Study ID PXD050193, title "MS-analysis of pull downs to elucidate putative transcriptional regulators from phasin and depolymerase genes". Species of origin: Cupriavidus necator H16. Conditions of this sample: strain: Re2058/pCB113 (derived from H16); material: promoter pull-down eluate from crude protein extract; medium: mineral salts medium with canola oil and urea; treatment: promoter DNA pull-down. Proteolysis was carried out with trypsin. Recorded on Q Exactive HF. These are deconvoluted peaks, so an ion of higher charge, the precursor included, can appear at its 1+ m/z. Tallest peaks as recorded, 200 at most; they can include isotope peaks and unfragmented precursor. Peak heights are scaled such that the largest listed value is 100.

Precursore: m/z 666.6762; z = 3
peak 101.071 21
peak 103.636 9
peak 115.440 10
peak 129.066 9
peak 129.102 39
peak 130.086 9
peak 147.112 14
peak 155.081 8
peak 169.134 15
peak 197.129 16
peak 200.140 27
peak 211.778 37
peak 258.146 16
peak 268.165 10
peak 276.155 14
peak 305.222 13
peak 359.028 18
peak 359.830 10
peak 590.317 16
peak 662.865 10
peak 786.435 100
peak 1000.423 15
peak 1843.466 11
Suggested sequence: EAQGDKDAANLVPVAKDEK, probability 90%
Formula: C84H140N24O32; Order not shown by the fragments: E1-N10, L11-V12, P13-V14, A15-D17
Peak identities:
ion	m/z
Q immonium	101.07
y1-H2O+	129.10
y1-NH3+	130.09
y1+	147.11
internal VP-CO	169.13
internal VP	197.13
internal AK	200.14
y2-H2O+	258.15
internal PVA	268.17
y2+	276.16
y5+	590.32
y7+	786.44
b10+	1000.42